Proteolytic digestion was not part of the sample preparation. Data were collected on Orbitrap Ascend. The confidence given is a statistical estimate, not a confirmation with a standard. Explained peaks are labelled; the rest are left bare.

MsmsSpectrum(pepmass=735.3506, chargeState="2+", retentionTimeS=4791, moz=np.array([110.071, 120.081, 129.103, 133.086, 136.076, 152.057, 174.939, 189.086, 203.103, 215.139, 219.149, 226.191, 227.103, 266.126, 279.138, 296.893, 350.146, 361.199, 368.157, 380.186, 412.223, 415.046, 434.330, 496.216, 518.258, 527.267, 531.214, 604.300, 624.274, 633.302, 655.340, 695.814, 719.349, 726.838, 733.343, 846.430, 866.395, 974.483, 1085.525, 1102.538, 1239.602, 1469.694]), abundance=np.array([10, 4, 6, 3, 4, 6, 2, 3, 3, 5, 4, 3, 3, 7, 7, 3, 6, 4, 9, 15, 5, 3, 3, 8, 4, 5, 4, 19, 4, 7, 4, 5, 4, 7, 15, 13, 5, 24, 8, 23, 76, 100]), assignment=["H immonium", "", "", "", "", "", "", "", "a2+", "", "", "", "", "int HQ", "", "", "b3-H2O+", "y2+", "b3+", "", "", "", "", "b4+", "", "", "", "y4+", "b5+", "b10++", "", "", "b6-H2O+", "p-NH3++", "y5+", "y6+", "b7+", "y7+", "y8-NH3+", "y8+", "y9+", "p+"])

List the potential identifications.
TEHQQLEGWRW (prob. 0.99)

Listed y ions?
y2, y4, y5, y6, y7, y8 and y9.